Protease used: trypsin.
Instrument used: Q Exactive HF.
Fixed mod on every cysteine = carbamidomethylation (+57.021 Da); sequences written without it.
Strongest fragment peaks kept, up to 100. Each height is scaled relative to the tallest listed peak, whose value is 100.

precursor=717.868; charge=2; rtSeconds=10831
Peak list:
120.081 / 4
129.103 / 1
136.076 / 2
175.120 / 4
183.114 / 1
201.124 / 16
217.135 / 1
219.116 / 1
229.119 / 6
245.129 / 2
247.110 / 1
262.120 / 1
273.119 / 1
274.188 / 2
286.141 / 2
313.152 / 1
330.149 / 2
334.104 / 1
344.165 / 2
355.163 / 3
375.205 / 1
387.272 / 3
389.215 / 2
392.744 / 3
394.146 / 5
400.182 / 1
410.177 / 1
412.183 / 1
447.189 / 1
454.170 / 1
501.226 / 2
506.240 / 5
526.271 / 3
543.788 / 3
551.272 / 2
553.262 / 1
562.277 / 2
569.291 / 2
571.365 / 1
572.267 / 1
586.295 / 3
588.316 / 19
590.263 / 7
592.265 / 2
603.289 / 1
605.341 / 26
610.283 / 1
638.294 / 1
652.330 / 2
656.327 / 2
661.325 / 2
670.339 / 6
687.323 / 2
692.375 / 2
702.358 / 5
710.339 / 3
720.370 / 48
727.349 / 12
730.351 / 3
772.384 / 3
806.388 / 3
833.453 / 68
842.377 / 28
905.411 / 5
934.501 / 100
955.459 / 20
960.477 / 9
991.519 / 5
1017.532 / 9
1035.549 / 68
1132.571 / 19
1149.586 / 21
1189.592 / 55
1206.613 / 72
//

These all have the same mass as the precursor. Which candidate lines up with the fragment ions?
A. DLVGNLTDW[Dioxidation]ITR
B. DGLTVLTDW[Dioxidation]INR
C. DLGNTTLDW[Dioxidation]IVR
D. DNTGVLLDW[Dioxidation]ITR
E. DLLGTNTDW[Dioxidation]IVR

Select C (DLGNTTLDW[Dioxidation]IVR).

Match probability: 0.90
Interpreted peaks:
m/z 175.120: y1
m/z 274.188: y2
m/z 387.272: y3
m/z 605.341: y4
m/z 720.370: y5
m/z 833.453: y6
m/z 934.501: y7
m/z 1035.549: y8
m/z 1149.586: y9
m/z 1206.613: y10
m/z 229.119: b2
m/z 286.141: b3
m/z 400.182: b4
m/z 501.226: b5
m/z 588.316: y4-NH3
m/z 702.358: y5-H2O
m/z 1017.532: y8-H2O
m/z 1132.571: y9-NH3
m/z 1189.592: y10-NH3
m/z 201.124: a2
m/z 273.119: internal-GNT
m/z 334.104: internal-DW[Dioxidation]
m/z 447.189: internal-LDW[Dioxidation]